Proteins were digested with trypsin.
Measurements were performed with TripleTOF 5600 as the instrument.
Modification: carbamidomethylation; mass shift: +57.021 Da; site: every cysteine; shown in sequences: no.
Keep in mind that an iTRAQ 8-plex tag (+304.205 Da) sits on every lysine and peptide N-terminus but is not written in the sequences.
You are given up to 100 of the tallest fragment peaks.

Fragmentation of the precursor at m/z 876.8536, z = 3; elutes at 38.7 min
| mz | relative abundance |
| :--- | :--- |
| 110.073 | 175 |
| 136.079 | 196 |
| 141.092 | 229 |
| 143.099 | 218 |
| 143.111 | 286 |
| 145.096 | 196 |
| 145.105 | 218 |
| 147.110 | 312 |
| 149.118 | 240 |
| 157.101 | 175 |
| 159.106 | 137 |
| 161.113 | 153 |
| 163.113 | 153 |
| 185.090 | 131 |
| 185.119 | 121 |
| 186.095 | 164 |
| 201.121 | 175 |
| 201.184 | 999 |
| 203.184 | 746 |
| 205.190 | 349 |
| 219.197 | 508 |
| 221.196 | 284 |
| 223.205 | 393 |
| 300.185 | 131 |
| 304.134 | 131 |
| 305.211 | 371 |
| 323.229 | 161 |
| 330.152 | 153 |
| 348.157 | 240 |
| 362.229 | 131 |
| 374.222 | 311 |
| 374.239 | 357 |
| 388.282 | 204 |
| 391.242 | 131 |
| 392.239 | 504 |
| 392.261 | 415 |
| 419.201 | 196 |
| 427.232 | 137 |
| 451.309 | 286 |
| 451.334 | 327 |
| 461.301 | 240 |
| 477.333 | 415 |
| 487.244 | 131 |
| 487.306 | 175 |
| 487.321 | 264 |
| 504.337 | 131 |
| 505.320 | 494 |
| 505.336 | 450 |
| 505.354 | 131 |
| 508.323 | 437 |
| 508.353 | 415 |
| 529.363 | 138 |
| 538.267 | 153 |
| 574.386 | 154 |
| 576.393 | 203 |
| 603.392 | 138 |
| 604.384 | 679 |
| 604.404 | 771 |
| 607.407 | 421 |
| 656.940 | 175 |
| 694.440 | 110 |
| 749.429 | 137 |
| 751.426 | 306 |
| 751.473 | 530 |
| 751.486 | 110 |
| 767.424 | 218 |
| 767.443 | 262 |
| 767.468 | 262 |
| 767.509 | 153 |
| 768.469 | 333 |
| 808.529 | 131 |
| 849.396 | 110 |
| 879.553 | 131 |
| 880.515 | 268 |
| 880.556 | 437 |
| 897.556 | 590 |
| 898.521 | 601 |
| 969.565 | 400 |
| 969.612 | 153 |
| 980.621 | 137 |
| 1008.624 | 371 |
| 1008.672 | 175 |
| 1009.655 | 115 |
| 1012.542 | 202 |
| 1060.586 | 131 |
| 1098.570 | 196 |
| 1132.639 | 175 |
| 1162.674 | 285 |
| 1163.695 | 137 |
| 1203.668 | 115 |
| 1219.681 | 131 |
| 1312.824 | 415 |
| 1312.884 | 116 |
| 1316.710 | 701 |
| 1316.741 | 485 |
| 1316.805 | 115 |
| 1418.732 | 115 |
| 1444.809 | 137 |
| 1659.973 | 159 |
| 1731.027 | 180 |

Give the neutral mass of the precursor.
2627.539 Da; that is (m/z − 1.00728) times 3.

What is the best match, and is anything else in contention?
SIVYLKPSYAFGSVGK
Estimated confidence: confident

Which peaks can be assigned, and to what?
451.309 y(1)
607.407 y(3)
694.440 y(4)
751.473 y(5)
898.521 y(6)
969.565 y(7)
1132.639 y(8)
1219.681 y(9)
1316.710 y(10)
392.239 b(1)
505.336 b(2)
604.404 b(3)
767.468 b(4)
880.556 b(5)
1312.824 b(6)
1659.973 b(9)
1731.027 b(10)
880.515 y(6)-18
487.321 b(2)-18
477.333 a(2)
576.393 a(3)
348.157 int(PSY)
305.211 whole tag

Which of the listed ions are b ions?
b1, b2, b3, b4, b5, b6, b9 and b10.